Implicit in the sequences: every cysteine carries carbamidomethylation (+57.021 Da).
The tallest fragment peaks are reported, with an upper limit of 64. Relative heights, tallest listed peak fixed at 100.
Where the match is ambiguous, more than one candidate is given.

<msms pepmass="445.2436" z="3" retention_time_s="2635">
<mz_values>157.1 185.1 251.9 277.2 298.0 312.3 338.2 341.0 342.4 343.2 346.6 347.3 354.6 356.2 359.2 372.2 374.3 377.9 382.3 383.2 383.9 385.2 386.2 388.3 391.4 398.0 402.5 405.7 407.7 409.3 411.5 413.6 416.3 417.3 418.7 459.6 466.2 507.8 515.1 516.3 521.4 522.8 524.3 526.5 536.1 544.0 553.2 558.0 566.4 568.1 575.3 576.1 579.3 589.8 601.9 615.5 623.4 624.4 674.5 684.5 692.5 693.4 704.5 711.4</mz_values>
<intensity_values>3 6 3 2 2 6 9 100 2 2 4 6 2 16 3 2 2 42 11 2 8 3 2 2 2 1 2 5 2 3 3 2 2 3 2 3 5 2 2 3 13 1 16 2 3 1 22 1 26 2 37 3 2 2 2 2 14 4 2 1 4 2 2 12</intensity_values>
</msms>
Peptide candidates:
1) LAPEIVSASQYR: near certain
PTMs: none | Error: +3.9 ppm | Bonds covered: 6 of 11 | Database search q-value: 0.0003
Identified fragments: 338.2 [y2 +YR], 466.2 [y3 +Q], 553.2 [y4 +S], 711.4 [y6 +SA], 405.7 [y7^2+ +V], 575.3 [y10^2+ +PEI], 524.3 [b5], 623.4 [b6 +V], 312.3 [b6^2+], 566.4 [y10-18^2+], 382.3 [b8-18^2+], 356.2 [y6^2+ or b7^2+]

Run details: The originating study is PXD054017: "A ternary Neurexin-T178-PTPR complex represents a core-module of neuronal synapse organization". The study's record names Mus musculus and Rattus norvegicus. Conditions of this sample: material: brain membrane fraction; treatment: affinity purification with anti-CAC1E; method: Orbitrap Elite, CID top10. The enzyme used for digestion was trypsin. The experiment used CID for fragmentation. Fragment m/z values are accurate only to about 0.5.